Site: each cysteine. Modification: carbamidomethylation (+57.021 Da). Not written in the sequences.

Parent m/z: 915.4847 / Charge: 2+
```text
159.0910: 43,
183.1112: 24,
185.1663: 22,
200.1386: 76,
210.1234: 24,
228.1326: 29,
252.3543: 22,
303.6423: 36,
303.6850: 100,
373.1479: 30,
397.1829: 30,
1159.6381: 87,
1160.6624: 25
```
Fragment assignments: 1159.6381 is y9; 228.1326 is b2 +QV; 210.1234 is b2-H2O; 397.1829 is b3-NH3; 200.1386 is a2; 373.1479 is int. WAD; 159.0910 is Imm-W
Hits:
- QVWADAPWIFLVQEK (prob. 0.60)
Observed mass: 1828.955 Da

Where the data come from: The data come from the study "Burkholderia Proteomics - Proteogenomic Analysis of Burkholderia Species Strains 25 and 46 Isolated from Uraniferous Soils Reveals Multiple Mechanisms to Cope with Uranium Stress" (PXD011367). Material from Burkholderia sp. H5.7(2011) was analysed. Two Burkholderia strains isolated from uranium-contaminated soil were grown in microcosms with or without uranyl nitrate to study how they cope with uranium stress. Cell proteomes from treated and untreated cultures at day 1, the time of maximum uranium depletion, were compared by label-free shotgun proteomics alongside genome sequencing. Sample details: strain: SRS-46; genome: SAMN08567954; material: cells; treatment: uranyl nitrate; dose: 1000 µM uranium; time: 1 day; medium: 4 M medium with 0.04% yeast extract. Peptides were generated by digestion with trypsin. For these measurements the instrument was Q Exactive.